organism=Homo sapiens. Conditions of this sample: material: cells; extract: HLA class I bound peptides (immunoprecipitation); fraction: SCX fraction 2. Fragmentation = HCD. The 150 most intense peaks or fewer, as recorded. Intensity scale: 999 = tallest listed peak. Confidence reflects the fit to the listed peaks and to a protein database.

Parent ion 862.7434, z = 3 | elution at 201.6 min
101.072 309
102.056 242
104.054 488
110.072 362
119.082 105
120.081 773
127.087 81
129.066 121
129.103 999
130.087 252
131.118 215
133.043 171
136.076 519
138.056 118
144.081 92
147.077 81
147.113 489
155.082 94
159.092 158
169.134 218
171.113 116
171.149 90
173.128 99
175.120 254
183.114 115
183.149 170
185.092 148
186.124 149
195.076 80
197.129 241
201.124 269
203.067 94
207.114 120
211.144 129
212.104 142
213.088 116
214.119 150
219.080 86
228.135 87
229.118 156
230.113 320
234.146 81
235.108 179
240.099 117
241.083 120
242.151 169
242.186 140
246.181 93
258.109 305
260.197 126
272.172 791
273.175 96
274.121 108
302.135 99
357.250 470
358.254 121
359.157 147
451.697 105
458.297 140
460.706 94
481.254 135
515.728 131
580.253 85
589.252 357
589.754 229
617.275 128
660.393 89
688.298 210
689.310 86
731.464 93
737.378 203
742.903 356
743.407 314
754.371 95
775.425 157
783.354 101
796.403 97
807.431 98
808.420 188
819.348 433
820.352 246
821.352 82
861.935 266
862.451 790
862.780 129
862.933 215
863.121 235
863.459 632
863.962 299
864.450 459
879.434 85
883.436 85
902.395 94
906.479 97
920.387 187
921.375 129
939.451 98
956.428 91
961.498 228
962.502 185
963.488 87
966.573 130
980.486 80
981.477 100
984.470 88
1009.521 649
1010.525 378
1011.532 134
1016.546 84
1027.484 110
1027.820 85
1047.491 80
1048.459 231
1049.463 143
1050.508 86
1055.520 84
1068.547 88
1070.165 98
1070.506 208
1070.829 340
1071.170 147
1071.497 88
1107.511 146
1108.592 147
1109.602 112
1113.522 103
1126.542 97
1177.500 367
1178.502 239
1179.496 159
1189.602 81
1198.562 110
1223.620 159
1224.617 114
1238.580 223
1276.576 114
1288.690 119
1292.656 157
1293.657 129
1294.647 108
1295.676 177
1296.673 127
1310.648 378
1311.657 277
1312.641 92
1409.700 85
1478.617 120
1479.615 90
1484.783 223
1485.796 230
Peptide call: ARMQ(+0.98)EAMTQEVSDVFSDTTTPIK [almost certain]
Elemental formula: C108H176N28O41S2; Theoretical neutral mass: 2585.1989 Da; Mass error: +3.7 ppm; Intensity explained: 39%; Cleavages seen: 15 of 22; Protein: Vinculin (VCL, P18206); Protein's organism: Homo sapiens; Order not shown by the fragments: A1-E5, A6-M7, F15-S16
Fragment annotation:
101.072  Imm-Q
102.056  Imm-E
104.054  Imm-M
120.081  Imm-F
129.103  y1-H2O
130.087  y1-NH3
147.113  y1
242.186  y2-H2O
260.197  y2
302.135  internal VSD
357.250  y3
358.254  y3 iso1
359.157  internal TQE
451.697  b8-H2O^2+
458.297  y4
460.706  b8^2+
515.728  b9-H2O^2+
580.253  b10-H2O^2+
589.252  b10^2+
589.754  b10^2+ iso1
617.275  b5
660.393  y6
775.425  y7
819.348  b7
820.352  b7 iso1
821.352  b7 iso2
902.395  b8-H2O
920.387  b8
1009.521  y9
1010.525  y9 iso1
1011.532  y9 iso2
1048.459  b9
1049.463  b9 iso1
1108.592  y10
1109.602  y10 iso1
1177.500  b10
1178.502  b10 iso1
1179.496  b10 iso2
1223.620  y11
1224.617  y11 iso1
1276.576  b11
1310.648  y12
1311.657  y12 iso1
1409.700  y13
1478.617  b13
1479.615  b13 iso1